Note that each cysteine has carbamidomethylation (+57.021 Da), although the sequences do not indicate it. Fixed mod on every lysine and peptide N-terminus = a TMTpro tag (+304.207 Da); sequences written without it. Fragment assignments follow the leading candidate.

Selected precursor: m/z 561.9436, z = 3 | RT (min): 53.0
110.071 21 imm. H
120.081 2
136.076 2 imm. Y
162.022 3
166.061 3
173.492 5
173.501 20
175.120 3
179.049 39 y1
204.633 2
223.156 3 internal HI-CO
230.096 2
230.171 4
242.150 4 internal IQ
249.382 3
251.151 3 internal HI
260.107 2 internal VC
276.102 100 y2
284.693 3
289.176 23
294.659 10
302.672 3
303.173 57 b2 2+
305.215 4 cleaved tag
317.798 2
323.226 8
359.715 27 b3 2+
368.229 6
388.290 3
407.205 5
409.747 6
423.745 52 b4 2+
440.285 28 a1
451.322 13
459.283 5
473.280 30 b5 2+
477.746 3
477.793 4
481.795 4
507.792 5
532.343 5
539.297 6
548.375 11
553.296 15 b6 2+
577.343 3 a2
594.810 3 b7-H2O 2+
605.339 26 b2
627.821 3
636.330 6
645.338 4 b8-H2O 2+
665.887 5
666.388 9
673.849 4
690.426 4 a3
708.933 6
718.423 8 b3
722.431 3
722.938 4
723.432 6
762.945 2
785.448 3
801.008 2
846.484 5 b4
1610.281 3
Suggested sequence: YHIQVCTTTPC [very high, 99%]
Elemental formula: C66[13C]7H115N17[15N]2O22S2; Calculated mass: 1682.8081 Da; Precursor error: +0.5 ppm; Matched intensity: 66%; Protein match: NADH dehydrogenase [ubiquinone] flavoprotein 2, mitochondrial (Ndufv2, Q9D6J6); Location: 129-139; Organism: Mus musculus; Observed mass: 1682.809 Da; Order not shown by the fragments: Y1-H2

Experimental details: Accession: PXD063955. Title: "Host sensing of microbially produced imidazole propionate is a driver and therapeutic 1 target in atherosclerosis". The sample derives from Mus musculus. Proteins were cut into peptides with trypsin. Acquisition details: instrument Orbitrap Fusion, fragmentation HCD.